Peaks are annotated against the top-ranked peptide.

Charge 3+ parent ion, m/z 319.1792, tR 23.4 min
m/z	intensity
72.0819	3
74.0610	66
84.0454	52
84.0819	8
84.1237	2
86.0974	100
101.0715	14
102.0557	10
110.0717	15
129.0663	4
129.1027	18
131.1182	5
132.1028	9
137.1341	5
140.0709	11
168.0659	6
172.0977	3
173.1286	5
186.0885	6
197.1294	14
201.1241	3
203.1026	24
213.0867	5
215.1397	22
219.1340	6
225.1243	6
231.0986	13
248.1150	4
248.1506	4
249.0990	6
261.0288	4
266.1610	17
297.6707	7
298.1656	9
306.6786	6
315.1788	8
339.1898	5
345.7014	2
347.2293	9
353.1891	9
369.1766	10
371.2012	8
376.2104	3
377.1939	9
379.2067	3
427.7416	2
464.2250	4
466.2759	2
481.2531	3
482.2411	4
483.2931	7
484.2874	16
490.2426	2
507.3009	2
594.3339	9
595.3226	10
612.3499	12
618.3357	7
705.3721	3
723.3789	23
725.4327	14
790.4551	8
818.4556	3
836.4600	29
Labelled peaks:
* 132.10 = y1
* 219.13 = y2
* 347.23 = y3
* 484.29 = y4
* 612.35 = y5
* 306.68 = y5 2+
* 725.43 = y6
* 427.74 = y7 2+
* 231.10 = b2
* 201.12 = y2-H2O
* 466.28 = y4-H2O
* 594.33 = y5-H2O
* 595.32 = y5-NH3
* 297.67 = y5-H2O 2+
* 298.17 = y5-NH3 2+
* 836.46 = y7-H2O
* 213.09 = b2-H2O
* 74.06 = a1
* 203.10 = a2
* 266.16 = HK internal
* 481.25 = QHKS internal
* 84.05 = E-H2O immonium
* 84.08 = K-NH3 immonium
* 86.10 = L/I immonium
* 101.07 = Q immonium
* 102.06 = E immonium
* 110.07 = H immonium
Candidate: TEIQHKSI
Posterior probability: 99%
Mods: none
Molecular formula: C41H70N12O14
Theoretical neutral mass: 954.5134 Da
Precursor mass error: +2.4 ppm
Explained intensity: 65%
Bond coverage: 7 of 7
Measured neutral mass: 954.516 Da

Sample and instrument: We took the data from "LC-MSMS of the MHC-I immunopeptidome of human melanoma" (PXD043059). The specimen is from Homo sapiens. Sample conditions: extract: MHC class I immunoprecipitated peptides. Digestion protocol: none (no protease). The mass spectrometer was orbitrap.